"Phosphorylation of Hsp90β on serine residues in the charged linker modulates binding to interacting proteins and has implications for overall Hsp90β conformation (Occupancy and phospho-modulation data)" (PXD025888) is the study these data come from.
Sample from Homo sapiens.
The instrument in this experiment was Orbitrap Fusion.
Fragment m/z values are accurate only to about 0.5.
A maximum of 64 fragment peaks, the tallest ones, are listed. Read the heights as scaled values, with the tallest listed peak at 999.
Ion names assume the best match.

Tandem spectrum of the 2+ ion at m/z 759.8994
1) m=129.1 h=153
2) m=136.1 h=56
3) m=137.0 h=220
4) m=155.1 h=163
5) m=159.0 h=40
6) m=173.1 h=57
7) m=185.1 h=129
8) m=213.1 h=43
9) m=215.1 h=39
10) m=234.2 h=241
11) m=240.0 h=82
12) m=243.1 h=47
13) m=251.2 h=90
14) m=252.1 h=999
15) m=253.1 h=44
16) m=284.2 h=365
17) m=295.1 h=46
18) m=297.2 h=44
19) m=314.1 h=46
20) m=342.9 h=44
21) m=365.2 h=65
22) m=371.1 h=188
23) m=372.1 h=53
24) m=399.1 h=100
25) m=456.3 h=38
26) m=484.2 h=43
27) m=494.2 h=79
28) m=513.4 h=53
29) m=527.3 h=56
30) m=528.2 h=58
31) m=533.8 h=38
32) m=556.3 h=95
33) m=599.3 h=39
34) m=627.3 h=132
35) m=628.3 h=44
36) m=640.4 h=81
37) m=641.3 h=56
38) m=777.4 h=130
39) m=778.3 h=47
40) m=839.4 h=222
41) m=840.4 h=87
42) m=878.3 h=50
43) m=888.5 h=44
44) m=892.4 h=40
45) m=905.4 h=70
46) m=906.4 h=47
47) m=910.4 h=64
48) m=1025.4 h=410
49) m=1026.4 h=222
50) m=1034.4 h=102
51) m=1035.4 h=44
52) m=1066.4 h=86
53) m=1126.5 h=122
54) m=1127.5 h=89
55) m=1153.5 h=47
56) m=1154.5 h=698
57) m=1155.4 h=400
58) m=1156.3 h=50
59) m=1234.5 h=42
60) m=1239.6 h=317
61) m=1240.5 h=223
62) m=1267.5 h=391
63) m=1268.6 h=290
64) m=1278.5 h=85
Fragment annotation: 155.1: y1 +K(+8), 252.1: y2 +P, 365.2: y3 +L, 494.2: y4 +E, 314.1: b2 +FR(+10), 556.3: b4 +LE, 627.3: b5 +A, 839.4: b7 +PD, 910.4: b8 +A, 1025.4: b9 +D, 1154.5: b10 +E, 1267.5: b11 +L, 137.0: y1-H2O, 234.2: y2-H2O, 777.4: y7-H2O, 297.2: b2-NH3, 399.1: a3, 528.2: a4, 599.3: a5, 1126.5: a10, 1239.6: a11, 628.3: b5 isotope, 840.4: b7 isotope, 1026.4: b9 isotope, 1155.4: b10 isotope, 1268.6: b11 isotope
Likeliest peptide: FR(+10)LEAPDADELPK(+8)
Certainty: near certain, 99%
Alternatives: nothing close
Chemical formula: C55[13C]12H105N11[15N]6O22
Monoisotopic mass: 1517.7845 Da
From protein: Aconitate hydratase, mitochondrial (ACO2, Q99798)
Protein positions: 522-534
Organism: Homo sapiens
Precursor neutral mass: 1517.784 Da
Residues the ladder does not order: F1-R2, L3-E4, P6-D7